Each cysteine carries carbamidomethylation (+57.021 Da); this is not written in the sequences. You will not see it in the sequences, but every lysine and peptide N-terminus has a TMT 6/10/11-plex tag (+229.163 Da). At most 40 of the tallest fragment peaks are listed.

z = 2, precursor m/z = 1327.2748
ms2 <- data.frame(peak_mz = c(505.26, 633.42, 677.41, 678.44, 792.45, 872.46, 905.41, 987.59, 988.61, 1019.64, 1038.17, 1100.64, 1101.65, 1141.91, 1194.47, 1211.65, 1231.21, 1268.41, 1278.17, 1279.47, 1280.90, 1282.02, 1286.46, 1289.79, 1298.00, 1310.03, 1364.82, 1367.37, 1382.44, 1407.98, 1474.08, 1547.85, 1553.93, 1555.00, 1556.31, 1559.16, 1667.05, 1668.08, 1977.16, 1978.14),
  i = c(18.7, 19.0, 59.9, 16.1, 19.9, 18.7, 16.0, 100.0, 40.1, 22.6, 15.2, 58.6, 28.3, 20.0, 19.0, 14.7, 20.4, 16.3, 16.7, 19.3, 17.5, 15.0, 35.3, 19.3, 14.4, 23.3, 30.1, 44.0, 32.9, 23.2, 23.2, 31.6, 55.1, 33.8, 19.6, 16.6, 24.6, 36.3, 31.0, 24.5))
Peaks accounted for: 505.26 y(2) +EK, 677.41 y(4) +GD, 792.45 y(5) +D, 905.41 y(6) +I, 1553.93 y(12), 1667.05 y(13) +I, 872.46 b(8), 987.59 b(9) +D, 1100.64 b(10) +I, 1977.16 b(18), 678.44 y(4) iso1, 988.61 b(9) iso1, 1101.65 b(10) iso1, 1555.00 y(12) iso1, 1978.14 b(18) iso1
Candidates: {"TGVGGTGIDIPVLLLLIDGDEK": "90%"}
PTMs: only the fixed ones; Mass error: -0.2 ppm; Explained intensity: 49%; Cleavages seen: 7 of 21; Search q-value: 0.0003; Protein's organism: Homo sapiens; Order taken from the database: T1-I8, P11-L16, G19-D20, E21-K22

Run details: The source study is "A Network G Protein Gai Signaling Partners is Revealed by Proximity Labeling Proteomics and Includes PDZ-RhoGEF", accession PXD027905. Species of origin: Homo sapiens. The peptides come from proteins digested with trypsin. The instrument was Orbitrap Fusion, and the fragmentation method was CID. The fragment scans are low resolution (about ±0.5 m/z).